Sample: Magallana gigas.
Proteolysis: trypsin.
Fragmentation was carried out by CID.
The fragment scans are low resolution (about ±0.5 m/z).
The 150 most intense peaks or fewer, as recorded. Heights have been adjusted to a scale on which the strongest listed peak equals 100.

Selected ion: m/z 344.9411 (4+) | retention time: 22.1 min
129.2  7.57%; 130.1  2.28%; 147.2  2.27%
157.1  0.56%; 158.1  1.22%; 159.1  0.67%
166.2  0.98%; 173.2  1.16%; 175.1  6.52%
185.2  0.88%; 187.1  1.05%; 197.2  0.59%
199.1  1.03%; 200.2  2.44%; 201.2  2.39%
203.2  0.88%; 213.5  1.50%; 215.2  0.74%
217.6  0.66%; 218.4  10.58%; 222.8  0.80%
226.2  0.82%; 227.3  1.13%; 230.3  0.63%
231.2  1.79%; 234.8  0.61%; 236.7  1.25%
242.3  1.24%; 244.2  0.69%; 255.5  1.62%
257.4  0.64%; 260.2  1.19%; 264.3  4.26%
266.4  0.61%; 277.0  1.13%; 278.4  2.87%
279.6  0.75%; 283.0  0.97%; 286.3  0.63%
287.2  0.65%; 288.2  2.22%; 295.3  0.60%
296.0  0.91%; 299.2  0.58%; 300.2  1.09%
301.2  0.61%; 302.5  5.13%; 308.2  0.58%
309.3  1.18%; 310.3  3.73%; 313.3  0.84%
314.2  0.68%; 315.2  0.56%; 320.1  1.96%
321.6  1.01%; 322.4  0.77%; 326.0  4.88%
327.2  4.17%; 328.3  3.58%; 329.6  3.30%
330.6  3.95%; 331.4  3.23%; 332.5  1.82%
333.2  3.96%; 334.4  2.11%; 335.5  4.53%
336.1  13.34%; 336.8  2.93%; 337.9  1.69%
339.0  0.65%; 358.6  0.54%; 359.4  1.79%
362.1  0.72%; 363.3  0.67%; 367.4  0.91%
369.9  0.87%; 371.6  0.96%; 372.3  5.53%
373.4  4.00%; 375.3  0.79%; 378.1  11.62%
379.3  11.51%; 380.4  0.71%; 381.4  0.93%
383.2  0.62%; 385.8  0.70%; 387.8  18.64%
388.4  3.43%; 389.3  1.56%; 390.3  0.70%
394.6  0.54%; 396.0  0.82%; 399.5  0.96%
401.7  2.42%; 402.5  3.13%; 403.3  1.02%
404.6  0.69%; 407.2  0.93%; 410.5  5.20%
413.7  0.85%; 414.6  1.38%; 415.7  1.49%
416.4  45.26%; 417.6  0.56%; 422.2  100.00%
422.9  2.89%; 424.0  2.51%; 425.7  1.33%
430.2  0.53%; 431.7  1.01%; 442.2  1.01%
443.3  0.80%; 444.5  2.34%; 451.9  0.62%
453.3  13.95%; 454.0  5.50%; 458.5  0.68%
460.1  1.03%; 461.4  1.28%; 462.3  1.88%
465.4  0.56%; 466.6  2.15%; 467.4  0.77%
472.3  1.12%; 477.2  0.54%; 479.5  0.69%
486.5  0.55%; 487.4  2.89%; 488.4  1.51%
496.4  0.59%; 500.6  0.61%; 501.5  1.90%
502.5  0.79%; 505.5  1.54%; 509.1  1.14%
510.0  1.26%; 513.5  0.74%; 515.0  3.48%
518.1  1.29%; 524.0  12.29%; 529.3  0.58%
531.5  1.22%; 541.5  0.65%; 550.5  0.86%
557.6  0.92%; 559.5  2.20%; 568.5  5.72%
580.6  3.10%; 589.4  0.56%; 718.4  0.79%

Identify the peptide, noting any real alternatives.
IKTEMDKEALAK, high, 99%

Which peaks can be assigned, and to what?
147.2 y1, 218.4 y2, 387.8 y7++, 422.2 y11+++, 453.3 y8++, 524.0 b9++